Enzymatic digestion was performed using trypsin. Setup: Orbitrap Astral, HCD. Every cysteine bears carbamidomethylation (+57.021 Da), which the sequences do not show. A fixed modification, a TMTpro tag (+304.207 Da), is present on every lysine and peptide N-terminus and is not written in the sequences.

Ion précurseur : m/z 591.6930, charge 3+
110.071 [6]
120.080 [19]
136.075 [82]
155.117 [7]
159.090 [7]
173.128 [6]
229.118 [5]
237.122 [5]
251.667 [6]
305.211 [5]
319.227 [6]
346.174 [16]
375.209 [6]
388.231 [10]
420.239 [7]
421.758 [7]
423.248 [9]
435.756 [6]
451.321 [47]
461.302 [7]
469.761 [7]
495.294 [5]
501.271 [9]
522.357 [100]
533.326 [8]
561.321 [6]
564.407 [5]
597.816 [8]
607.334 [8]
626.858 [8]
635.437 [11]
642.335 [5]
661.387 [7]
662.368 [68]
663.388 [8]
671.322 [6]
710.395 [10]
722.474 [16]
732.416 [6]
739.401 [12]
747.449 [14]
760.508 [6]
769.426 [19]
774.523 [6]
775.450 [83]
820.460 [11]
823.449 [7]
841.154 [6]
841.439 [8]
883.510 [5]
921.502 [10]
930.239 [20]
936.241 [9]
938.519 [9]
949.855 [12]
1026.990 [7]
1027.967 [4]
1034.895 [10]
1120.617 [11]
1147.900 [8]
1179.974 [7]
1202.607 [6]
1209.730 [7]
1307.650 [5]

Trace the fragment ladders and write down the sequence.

A precursor at m/z 591.6930 with charge 3+ means a neutral mass of 1772.057 Da.

Series: y; read from: C-terminus; start: water plus a proton (19.018):
y1 451.321: +432.303 = K(+304.21)
y2 522.357: +71.036 = A
y3 635.437: +113.080 = L/I
y4 722.474: +87.037 = S
Subtracting the last y ion from MH+: 1050.59 = unidentified residues

Here is the b series, read from the N-terminus and starting from a proton (1.007):
b1 420.239: +419.232 = D with the terminal +304.21
b2 533.326: +113.087 = L/I
b3 662.368: +129.042 = E
b4 775.450: +113.082 = L/I
b5 938.519: +163.069 = Y

The complement of y 722.474 lies 113.08 from b 938.519: L/I

For the matched peptide, DLELYISIAK, the calculated mass is 1772.058 Da. The masses do not tell L from I, so that choice is not read from the ladders.

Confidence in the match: 0.99
Ion assignments: {"522.36": "y2+", "775.45": "b4+", "136.08": "immonium Y", "662.37": "b3+", "451.32": "y1+", "722.47": "y4+", "635.44": "y3+", "1120.62": "b7-H2O+", "938.52": "b5+", "533.33": "b2+", "420.24": "b1+"}